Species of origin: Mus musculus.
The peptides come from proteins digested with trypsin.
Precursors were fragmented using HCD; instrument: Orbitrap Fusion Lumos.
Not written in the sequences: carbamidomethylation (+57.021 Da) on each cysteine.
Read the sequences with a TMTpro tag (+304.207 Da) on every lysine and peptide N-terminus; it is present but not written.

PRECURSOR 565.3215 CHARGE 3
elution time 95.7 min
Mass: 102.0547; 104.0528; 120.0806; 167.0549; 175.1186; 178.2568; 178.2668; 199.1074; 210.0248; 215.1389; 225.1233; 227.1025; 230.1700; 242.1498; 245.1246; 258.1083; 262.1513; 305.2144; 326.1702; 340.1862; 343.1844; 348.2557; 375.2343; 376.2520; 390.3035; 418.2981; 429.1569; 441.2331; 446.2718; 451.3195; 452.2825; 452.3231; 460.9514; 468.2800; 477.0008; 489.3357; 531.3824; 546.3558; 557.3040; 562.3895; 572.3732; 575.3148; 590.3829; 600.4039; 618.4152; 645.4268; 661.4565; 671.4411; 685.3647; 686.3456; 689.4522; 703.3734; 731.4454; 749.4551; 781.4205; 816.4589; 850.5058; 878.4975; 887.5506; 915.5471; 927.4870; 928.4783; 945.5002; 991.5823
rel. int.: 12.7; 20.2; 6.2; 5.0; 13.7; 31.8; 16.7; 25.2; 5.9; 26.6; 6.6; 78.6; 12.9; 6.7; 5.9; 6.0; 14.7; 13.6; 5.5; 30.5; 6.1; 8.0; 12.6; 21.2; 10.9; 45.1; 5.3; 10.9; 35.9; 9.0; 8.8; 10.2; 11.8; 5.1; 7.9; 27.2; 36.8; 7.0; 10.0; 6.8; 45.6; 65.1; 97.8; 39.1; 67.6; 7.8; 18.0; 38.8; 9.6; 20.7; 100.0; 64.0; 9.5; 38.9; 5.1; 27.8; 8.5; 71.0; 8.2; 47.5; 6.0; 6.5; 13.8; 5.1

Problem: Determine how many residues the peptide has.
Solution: Residue count: 12.

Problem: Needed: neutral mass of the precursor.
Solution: 1692.943 Da, i.e. (m/z − 1.00728) × 3.

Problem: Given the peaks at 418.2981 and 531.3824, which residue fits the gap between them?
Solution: The difference is 113.0843, which corresponds to leucine or isoleucine (L/I), residue mass 113.0841.

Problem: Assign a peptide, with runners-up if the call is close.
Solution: LLSMELQEALSR
ID confidence: almost certain, 99%

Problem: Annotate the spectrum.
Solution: 102.0547 [imm E] | 104.0528 [imm M] | 175.1186 [y1+] | 242.1498 [internal-LQ] | 245.1246 [y2-NH3+] | 258.1083 [internal-QE] | 262.1513 [y2+] | 305.2144 [cleaved tag] | 343.1844 [y6-H2O++] | 375.2343 [y3+] | 390.3035 [a1+] | 418.2981 [b1+] | 446.2718 [y4+] | 531.3824 [b2+] | 557.3040 [y5-H2O+] | 575.3148 [y5+] | 600.4039 [b3-H2O+] | 618.4152 [b3+] | 685.3647 [y6-H2O+] | 686.3456 [y6-NH3+] | 703.3734 [y6+] | 731.4454 [b4-H2O+] | 749.4551 [b4+] | 816.4589 [y7+] | 850.5058 [a5+] | 878.4975 [b5+] | 927.4870 [y8-H2O+] | 928.4783 [y8-NH3+] | 945.5002 [y8+] | 991.5823 [b6+]

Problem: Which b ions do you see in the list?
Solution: b1, b2, b3, b4, b5 and b6.

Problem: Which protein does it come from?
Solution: Protein canopy homolog 4 (Cnpy4, Q8BQ47), residues 49 to 60.

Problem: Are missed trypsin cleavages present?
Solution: None were missed.

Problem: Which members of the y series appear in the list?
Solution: y1, y2, y3, y4, y5, y6, y7 and y8.